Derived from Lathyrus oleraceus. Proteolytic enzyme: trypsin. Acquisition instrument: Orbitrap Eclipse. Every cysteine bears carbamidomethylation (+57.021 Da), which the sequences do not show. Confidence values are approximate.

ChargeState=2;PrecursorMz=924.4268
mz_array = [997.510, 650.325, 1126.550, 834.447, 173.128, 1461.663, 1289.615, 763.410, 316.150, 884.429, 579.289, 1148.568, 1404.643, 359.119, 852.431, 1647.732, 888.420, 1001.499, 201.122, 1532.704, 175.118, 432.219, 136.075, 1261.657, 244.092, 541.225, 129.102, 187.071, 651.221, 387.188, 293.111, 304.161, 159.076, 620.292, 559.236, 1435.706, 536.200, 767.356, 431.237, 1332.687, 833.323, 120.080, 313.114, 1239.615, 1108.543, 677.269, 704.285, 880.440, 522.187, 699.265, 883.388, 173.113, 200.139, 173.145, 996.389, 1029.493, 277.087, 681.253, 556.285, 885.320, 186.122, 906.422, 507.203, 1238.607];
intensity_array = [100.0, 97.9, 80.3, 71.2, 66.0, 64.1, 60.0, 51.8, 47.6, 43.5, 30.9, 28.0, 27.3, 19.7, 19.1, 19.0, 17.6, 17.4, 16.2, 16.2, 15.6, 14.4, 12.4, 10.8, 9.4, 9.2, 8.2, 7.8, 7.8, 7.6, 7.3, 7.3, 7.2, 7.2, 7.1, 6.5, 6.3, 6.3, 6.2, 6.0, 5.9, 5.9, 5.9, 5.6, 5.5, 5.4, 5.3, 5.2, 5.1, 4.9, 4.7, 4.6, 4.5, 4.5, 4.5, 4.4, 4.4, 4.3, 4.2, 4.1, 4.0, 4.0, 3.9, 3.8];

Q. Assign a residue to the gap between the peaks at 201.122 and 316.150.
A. The peaks are 115.028 apart, matching aspartate (D) with residue mass 115.027.

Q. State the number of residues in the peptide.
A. It has 16 residues.

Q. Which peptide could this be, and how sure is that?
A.
#1 SIDAGDYEYAIAFQER - 99%

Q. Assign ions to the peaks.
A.
120.080: immonium F
136.075: immonium Y
159.076: internal-DA-CO
173.128: a2
175.118: y1
187.071: internal-DA
201.122: b2
244.092: internal-DAG
293.111: internal-YE
304.161: y2
316.150: b3
359.119: internal-DAGD
387.188: b4
432.219: y3
541.225: b6-H2O
559.236: b6
579.289: y4
650.325: y5
704.285: b7-H2O
763.410: y6
834.447: y7
996.389: b9-H2O
997.510: y8
1108.543: y9-H2O
1126.550: y9
1289.615: y10
1404.643: y11
1461.663: y12
1532.704: y13
1647.732: y14